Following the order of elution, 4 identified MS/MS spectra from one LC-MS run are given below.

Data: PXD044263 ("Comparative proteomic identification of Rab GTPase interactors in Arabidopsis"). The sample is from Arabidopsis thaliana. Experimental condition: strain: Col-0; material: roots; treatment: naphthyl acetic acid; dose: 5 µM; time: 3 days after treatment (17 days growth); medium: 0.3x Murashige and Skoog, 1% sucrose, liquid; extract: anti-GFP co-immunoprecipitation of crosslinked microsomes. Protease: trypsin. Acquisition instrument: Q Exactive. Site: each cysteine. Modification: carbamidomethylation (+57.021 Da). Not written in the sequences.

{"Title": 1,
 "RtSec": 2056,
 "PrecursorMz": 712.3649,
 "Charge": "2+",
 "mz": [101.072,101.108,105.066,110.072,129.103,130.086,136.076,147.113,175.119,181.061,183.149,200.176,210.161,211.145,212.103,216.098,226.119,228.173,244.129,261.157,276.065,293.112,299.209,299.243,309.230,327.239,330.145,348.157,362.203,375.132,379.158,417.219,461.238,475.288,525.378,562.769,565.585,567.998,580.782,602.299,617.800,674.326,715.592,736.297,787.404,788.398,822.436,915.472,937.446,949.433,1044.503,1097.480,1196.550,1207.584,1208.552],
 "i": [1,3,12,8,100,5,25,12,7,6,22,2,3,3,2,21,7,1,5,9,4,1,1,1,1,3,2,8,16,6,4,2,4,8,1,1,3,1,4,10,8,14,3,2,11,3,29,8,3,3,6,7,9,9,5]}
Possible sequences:
- KVVCDPSYLTNK	99%
Formula: C62H102N16O20S
What each peak is: a1 101.108, y1-H2O 129.103, y1-NH3 130.086, imm(Y) 136.076, y1 147.113, a2 200.176, b2-H2O 210.161, b2-NH3 211.145, b2 228.173, y2-NH3 244.129, y2 261.157, a3 299.243, b3-H2O 309.230, b3 327.239, int(PSY-H2O) 330.145, int(PSY) 348.157, y3 362.203, int(VCD) 375.132, int(PSYL) 461.238, y4 475.288, b5 602.299, y7 822.436, y8 937.446, b8 949.433, b9-H2O 1044.503, y9 1097.480, y10 1196.550

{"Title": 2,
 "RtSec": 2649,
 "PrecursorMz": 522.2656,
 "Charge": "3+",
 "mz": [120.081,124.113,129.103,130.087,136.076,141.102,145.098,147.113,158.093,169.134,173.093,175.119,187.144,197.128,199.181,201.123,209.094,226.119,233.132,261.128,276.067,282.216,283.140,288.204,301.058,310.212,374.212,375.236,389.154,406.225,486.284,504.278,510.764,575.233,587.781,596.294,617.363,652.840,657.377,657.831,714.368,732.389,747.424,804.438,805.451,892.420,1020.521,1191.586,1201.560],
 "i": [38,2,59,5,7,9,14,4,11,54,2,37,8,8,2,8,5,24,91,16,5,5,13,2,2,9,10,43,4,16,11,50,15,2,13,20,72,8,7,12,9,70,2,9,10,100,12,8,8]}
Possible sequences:
- M[Oxidation]LIGNKCDLESIR	99%
Formula: C64H113N19O22S2
What each peak is: y1-NH3 158.093, y1 175.119, b2-CH4SO 197.128, int(SI) 201.123, a2 233.132, b2 261.128, int(CD) 276.067, y2 288.204, b3-CH4SO 310.212, b3 374.212, y3 375.236, y4 504.278, y8++ 510.764, y10-NH3++ 587.781, y10++ 596.294, y5 617.363, y11++ 652.840, y6 732.389, y7 892.420, y8 1020.521, y10 1191.586

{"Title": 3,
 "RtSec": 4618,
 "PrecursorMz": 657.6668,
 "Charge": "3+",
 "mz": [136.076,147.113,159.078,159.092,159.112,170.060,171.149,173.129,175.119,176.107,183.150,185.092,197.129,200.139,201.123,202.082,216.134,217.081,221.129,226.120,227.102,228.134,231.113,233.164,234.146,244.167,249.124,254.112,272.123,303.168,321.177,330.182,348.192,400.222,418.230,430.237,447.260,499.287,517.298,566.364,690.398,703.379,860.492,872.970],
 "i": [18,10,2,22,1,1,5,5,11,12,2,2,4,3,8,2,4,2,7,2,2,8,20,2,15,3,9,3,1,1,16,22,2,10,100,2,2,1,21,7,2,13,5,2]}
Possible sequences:
- FTVVFDTGSSNLWVPSSK	99%
Formula: C91H135N21O28
What each peak is: y1 147.113, int(TG) 159.078, imm(W) 159.092, int(TV-CO) 173.129, int(PS) 185.092, int(VP) 197.129, int(NL-CO) 200.139, int(TV) 201.123, int(SN) 202.082, y2-H2O 216.134, int(DT) 217.081, a2 221.129, int(NL) 228.134, b2-H2O 231.113, y2 234.146, b2 249.124, int(PSS-H2O) 254.112, int(PSS) 272.123, y3-H2O 303.168, y3 321.177, b3-H2O 330.182, b3 348.192, y4-H2O 400.222, y4 418.230, b4 447.260, y5-H2O 499.287, y5 517.298, y6 703.379

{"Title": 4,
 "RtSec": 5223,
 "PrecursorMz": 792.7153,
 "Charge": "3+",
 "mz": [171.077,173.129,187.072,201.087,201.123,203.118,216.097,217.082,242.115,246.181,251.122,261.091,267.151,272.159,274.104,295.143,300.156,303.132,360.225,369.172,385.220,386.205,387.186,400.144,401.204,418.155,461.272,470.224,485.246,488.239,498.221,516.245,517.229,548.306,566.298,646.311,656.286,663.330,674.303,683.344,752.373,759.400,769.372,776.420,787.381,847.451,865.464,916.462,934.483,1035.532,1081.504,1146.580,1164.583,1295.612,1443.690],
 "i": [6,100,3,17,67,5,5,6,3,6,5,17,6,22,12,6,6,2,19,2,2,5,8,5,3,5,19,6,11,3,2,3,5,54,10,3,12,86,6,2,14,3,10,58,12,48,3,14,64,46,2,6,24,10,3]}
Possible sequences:
- SLAESEGLFFMETSALDSTNVK	99%
Formula: C103H162N24O38S
What each peak is: a2 173.129, int(EG) 187.072, int(AE) 201.087, b2 201.123, int(TN) 216.097, int(ES) 217.082, y2 246.181, int(ME) 261.091, int(FF-CO) 267.151, b3 272.159, int(SEG) 274.104, int(FF) 295.143, int(EGL) 300.156, int(STN) 303.132, y3 360.225, int(SEGL) 387.186, b4 401.204, int(DSTN) 418.155, y4 461.272, b5-H2O 470.224, b5 488.239, y5 548.306, y6-NH3 646.311, b7-H2O 656.286, y6 663.330, b7 674.303, y7-NH3 759.400, b8-H2O 769.372, y7 776.420, b8 787.381, y8 847.451, y9-H2O 916.462, y9 934.483, y10 1035.532, b10 1081.504, y11-H2O 1146.580, y11 1164.583, y12 1295.612